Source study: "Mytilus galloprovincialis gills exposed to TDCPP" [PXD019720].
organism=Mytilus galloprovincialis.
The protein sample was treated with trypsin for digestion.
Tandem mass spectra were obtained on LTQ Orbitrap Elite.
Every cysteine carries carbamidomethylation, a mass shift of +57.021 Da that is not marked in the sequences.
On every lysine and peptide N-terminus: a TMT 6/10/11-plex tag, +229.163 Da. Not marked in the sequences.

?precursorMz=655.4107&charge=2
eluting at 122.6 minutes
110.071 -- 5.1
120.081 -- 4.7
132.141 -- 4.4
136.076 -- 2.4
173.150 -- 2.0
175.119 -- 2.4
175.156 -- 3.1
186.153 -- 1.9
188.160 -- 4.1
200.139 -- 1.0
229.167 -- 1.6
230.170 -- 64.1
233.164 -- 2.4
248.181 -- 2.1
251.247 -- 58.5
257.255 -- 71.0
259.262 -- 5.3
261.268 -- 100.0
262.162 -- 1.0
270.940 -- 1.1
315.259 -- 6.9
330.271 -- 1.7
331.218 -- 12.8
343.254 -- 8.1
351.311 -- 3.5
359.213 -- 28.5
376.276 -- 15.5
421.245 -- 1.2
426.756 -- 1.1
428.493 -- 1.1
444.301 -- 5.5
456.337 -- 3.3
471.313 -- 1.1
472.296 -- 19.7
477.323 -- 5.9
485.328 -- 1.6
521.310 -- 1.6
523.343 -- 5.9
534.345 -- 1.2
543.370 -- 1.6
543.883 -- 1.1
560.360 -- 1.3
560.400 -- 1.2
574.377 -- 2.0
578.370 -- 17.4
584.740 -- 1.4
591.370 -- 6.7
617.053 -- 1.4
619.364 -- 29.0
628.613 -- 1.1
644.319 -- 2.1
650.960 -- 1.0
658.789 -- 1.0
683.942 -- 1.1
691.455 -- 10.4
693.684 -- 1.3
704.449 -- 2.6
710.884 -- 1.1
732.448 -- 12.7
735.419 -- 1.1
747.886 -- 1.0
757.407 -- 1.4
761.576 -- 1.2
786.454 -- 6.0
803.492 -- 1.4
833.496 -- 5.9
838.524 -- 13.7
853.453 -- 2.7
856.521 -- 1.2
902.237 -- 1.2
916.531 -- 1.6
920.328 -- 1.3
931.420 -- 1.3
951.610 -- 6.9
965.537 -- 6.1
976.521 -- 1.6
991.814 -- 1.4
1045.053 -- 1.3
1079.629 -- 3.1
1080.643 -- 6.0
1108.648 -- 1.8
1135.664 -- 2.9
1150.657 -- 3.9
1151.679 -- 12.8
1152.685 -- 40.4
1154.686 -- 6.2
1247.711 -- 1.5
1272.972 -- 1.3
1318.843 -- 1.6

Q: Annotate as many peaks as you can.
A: 376.276 [y1], 477.323 [y2], 578.370 [y3], 691.455 [y4], 838.524 [y5], 951.610 [y6], 359.213 [b1], 472.296 [b2], 619.364 [b3], 732.448 [b4], 833.496 [b5], 560.360 [y3-H2O], 916.531 [b6-H2O], 331.218 [a1], 444.301 [a2], 591.370 [a3], 120.081 [imm(F)], 230.170 [cleaved tag]

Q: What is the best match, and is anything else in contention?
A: EIFITTK, 99%

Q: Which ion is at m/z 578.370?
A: Ion y3 is the peak at m/z 578.370: the last 3 residues (TTK), charge 1+.

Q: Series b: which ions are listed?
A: b1, b2, b3, b4 and b5.

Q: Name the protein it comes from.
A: Aldehyde reductase (MGAL_10B012491, A0A8B6BID4), residues 79 to 85 (other genes whose proteins hold it: 2).

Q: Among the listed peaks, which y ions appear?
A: y1, y2, y3, y4, y5 and y6.